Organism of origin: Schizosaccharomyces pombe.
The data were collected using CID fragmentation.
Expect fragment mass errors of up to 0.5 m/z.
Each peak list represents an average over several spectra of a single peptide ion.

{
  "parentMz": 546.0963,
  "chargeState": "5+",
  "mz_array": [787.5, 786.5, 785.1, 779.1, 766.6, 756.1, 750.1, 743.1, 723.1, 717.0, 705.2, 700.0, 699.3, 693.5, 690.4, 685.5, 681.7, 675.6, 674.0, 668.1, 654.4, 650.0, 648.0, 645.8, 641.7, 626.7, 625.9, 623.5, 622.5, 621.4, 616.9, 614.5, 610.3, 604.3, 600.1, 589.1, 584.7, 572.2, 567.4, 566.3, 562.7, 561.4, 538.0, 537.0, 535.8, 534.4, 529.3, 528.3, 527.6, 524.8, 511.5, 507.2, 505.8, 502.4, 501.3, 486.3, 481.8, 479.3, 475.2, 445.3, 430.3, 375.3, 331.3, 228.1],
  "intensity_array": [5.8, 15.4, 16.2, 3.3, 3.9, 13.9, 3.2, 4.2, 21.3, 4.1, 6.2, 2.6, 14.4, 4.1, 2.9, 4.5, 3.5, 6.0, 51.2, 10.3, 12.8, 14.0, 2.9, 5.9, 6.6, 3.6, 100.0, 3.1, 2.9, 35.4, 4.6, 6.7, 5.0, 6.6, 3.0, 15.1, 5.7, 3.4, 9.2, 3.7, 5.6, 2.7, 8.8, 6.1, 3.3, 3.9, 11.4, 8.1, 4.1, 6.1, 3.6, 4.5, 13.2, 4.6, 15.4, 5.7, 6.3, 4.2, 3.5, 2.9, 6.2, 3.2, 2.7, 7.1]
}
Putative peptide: INFSVFPGHQGGPHNHTITALAVALK
Conf.: 0.99
Explained intensity: 34%
Peak assignments:
- 228.1: b2
- 331.3: y3
- 430.3: y4
- 501.3: y5
- 502.4: y5 isotope
- 614.5: y6
- 621.4: b12^2
- 674.0: y20^3
- 685.5: y7
- 690.4: b6-H2O
- 723.1: y21^3
- 756.1: y22^3
- 785.1: y23^3
- 786.5: y8